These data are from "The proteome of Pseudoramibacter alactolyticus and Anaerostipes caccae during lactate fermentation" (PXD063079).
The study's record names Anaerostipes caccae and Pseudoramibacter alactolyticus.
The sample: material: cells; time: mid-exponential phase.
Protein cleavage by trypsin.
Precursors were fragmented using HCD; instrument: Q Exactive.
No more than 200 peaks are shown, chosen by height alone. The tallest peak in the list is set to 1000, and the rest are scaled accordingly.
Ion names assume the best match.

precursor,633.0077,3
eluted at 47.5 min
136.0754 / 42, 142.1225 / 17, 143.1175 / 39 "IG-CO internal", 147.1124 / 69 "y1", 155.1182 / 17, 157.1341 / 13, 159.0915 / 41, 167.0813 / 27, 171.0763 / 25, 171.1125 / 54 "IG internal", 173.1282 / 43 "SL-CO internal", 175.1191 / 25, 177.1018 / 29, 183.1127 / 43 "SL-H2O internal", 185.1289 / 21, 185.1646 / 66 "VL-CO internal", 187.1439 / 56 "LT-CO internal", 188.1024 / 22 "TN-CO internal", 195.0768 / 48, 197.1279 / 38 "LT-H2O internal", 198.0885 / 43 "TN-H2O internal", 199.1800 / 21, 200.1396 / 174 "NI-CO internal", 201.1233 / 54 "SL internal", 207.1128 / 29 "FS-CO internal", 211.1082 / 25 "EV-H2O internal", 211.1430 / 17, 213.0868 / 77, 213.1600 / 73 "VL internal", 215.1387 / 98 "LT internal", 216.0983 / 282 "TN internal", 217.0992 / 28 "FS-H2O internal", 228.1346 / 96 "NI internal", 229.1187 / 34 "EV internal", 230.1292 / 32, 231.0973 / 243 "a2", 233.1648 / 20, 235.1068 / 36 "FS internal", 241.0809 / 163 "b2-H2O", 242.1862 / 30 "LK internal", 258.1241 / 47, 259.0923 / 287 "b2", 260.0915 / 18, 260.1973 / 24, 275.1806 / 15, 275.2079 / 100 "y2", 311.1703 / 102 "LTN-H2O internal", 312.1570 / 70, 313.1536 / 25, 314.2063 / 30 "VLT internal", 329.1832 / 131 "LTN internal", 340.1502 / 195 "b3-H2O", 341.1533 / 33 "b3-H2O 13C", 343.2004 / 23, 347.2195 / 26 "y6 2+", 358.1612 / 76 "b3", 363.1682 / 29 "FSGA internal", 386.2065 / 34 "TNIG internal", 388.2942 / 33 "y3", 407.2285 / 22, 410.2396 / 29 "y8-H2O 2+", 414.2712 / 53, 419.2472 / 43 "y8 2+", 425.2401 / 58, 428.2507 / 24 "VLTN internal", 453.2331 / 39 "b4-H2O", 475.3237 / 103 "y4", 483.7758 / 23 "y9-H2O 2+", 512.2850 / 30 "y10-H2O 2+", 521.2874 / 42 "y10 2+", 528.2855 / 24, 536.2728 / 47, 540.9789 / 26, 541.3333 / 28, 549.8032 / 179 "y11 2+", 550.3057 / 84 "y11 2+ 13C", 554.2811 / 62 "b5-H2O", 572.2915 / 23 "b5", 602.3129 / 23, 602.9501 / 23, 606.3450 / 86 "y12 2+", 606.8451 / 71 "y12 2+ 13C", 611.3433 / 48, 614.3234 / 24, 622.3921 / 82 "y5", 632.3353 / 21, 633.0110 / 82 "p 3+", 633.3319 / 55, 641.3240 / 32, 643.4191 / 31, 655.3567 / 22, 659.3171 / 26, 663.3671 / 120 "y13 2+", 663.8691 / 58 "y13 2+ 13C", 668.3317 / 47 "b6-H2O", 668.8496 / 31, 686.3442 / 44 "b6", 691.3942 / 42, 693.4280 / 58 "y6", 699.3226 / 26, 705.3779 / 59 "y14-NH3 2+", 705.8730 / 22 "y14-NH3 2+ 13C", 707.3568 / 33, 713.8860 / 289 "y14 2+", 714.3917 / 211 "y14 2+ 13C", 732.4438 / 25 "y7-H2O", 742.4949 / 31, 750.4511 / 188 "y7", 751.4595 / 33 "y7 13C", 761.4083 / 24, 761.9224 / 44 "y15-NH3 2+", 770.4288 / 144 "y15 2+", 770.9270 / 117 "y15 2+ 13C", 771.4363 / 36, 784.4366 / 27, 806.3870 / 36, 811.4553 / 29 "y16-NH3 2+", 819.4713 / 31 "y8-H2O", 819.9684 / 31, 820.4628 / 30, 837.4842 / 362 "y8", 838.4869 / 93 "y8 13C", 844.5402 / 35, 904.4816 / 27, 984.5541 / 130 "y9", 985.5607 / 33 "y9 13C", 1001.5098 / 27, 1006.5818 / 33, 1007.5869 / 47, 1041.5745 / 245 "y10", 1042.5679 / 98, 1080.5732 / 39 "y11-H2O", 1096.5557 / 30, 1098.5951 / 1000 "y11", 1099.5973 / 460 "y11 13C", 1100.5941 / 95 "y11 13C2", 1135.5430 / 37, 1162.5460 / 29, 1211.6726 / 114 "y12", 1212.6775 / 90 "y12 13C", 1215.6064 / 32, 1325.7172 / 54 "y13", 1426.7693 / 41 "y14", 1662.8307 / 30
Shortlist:
  EEVLTNIGGFSGAFSLKK, very high
Mods: none
Molecular formula: C86H137N21O27
Calculated mass: 1895.9993 Da
Backbone bonds with an ion: 16 of 17
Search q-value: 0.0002
Species: Anaerostipes caccae
Order taken from the database: none